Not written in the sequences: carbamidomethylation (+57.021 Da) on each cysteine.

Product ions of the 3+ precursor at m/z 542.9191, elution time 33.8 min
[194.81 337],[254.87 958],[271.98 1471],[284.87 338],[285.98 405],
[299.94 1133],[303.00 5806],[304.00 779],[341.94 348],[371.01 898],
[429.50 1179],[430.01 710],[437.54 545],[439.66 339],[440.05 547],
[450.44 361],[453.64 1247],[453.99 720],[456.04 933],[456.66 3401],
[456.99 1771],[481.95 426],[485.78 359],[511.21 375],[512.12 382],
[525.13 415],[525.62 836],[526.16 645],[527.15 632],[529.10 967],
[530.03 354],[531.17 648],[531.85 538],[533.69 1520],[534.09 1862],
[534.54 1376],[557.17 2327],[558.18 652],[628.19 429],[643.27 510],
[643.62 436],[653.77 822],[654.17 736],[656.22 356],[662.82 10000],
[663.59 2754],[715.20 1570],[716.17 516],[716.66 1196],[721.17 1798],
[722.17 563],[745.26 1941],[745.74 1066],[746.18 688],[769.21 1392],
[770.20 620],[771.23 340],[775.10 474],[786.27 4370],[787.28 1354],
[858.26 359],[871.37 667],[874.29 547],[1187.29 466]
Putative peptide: HGFSVGALHGDMDQR, confident, 99%
Molecular formula: C68H103N23O22S
Monoisotopic mass: 1625.7369 Da
Mass error: -0.9 ppm
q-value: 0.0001
Stretches of unproven order: S4-A7, G10-D13, Q14-R15
Assigned peaks:
y2 303.00
y6 721.17
y7 858.26
y12^2 643.27
y13^2 716.66
y14^2 745.26
b2 194.81
b3 341.94
b7 656.22
b8 769.21
b9^2 453.64
b13^2 662.82
y2-NH3 285.98
b13-H2O^2 653.77
a6 557.17
y7^2 or y12^3 429.50
y6 M+1 722.17
b8 M+1 770.20

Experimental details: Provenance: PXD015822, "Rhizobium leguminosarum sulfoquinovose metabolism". The sample was obtained from Rhizobium cf. leguminosarum. Whole-cell lysates in SDS buffer, acetone precipitation, urea/thiourea resuspension, TCEP reduction, chloroacetamide alkylation, overnight trypsin digestion, C18 StageTip cleanup; label-free DDA on LTQ Orbitrap Elite. Sample details: material: whole cell lysate; treatment: sulfoquinovose. The protease used was trypsin. Fragmentation by CID; spectra measured on LTQ Orbitrap Elite. MS2 resolution: low (0.5 m/z tolerance).